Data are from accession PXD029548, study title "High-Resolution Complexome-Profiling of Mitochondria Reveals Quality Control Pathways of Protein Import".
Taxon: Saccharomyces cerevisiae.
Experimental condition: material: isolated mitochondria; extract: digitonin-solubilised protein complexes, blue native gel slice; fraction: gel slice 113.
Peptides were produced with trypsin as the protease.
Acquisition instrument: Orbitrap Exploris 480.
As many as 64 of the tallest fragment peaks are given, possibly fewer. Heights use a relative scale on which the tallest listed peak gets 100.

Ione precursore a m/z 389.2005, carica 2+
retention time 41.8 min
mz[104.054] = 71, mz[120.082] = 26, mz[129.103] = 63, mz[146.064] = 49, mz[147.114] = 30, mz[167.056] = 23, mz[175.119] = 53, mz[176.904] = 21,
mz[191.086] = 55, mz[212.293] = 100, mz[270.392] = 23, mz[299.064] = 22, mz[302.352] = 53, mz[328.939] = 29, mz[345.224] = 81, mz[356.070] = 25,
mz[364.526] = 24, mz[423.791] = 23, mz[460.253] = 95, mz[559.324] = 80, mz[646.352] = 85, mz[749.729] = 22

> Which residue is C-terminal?
R, that is, arginine.

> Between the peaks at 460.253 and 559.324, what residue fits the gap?
Delta = 99.071; match: valine (V) (residue mass 99.068).

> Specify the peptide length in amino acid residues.
The peptide has 7 residues.

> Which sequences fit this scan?
MSVN(deam)GIR
Assignment confidence: confident

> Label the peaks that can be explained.
imm(M) = 104.054; y1 = 175.119; a2 = 191.086; y3 = 345.224; y4 = 460.253; y5 = 559.324; y6 = 646.352